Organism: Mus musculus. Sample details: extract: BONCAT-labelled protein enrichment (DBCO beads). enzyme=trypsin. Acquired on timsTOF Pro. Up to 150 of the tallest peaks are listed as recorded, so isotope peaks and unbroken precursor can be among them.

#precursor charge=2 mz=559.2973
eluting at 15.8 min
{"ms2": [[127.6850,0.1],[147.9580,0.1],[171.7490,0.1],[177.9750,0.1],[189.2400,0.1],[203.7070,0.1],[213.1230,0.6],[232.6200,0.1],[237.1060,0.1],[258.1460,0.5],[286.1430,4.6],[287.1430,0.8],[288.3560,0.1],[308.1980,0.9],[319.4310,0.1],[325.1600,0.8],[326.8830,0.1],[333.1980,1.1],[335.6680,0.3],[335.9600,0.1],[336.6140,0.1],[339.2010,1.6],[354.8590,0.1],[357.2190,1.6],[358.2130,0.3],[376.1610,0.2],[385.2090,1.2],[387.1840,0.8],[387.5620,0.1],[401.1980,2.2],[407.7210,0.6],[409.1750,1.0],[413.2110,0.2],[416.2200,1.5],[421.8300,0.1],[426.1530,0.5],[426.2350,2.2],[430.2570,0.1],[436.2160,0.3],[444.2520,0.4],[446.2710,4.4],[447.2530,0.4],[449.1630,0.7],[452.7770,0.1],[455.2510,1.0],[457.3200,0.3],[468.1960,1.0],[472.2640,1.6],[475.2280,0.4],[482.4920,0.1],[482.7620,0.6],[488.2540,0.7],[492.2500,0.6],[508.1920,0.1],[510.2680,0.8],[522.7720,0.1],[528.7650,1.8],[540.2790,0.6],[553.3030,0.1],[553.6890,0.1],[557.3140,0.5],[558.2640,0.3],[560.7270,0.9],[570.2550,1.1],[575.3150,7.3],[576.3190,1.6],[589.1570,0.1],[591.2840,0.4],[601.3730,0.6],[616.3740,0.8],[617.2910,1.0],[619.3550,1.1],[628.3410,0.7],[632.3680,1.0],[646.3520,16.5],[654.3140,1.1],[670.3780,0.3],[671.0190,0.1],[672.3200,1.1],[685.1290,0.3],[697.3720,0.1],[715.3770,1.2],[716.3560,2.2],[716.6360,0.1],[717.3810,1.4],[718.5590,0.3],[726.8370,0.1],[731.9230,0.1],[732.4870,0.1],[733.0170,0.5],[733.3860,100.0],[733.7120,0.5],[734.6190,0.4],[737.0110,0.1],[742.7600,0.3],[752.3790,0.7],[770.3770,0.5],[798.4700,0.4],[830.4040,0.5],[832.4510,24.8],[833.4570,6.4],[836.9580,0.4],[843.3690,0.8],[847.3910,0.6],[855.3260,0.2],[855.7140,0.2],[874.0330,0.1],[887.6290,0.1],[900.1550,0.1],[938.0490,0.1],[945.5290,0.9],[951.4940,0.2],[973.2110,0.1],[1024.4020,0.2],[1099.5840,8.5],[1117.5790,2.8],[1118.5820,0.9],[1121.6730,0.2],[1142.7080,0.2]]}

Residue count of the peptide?
Residues: 11.

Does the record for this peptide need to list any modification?
Nope.

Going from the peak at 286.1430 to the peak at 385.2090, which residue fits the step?
Spacing 99.0660 -> valine (V), residue mass 99.0684.

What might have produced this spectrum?
* GDLVSAEIASR	very strong

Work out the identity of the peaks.
a3 = 258.1460 | b3 = 286.1430 | b4 = 385.2090 | y8-H2O++ = 407.7210 | y4 = 446.2710 | y5 = 575.3150 | y5 13C = 576.3190 | y6-H2O = 628.3410 | y6 = 646.3520 | b7-H2O = 654.3140 | b7 = 672.3200 | y7-H2O = 715.3770 | y7-NH3 = 716.3560 | y7 = 733.3860 | y8 = 832.4510 | y8 13C = 833.4570 | y9 = 945.5290 | prec = 1117.5790 | prec 13C = 1118.5820

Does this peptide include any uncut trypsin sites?
No, none.

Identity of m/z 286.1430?
The ion observed at m/z 286.1430 is b3. It represents the first 3 residues (GDL), charge 1+.